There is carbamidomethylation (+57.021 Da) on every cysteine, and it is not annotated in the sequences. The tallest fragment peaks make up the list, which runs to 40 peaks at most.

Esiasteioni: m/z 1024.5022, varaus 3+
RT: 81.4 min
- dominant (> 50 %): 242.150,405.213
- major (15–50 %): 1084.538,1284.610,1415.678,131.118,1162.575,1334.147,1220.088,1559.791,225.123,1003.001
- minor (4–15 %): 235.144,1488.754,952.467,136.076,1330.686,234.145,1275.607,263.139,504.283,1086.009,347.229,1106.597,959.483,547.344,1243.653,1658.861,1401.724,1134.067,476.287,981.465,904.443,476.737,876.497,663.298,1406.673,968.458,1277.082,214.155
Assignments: 234.15 -> y2 +SK | 347.23 -> y3 +L | 547.34 -> y5 +SL | 876.50 -> y8 +SLE | 1106.60 -> y10 +TE | 1243.65 -> y11 +H | 1330.69 -> y12 +S | 1401.72 -> y13 +A | 1488.75 -> y14 +S | 1559.79 -> y15 +A | 1658.86 -> y16 +V | 959.48 -> y18++ +MQ | 1003.00 -> y19++ +S | 1084.54 -> y20++ +Y | 1134.07 -> y21++ +V | 1162.58 -> y22++ +G | 1220.09 -> y23++ +D | 1284.61 -> y24++ +E | 1334.15 -> y25++ +V | 1415.68 -> y26++ +Y | 242.15 -> b2 +LQ | 405.21 -> b3 +Y | 504.28 -> b4 +V | 904.44 -> b8 | 1275.61 -> y24-H2O++ | 1406.67 -> y26-H2O++ | 225.12 -> b2-NH3 | 214.16 -> a2 | 476.29 -> a4 | 235.14 -> internal-YV-CO | 263.14 -> internal-YV | 136.08 -> imm(Y)
Suggested sequence: LQYVEDGVYSMQVASASHTESLESLLSK (0.99)
Modified residues: none
Formula: C133H211N33O48S
Share of listed intensity explained: 88%
Cleavages seen: 20 of 27
Protein match: Cytoskeleton-associated protein 4 (Ckap4, D3ZH41)
Protein positions: 393-420
Species: Rattus norvegicus
Precursor neutral mass: 3070.485 Da

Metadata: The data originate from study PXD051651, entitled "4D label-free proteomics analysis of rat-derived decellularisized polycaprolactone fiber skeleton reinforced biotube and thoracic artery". Organism of origin: Rattus norvegicus. Sample conditions: material: decellularized polycaprolactone fiber reinforced biotube. Peptides were produced with trypsin as the protease. Run on Orbitrap Fusion, fragmented with HCD.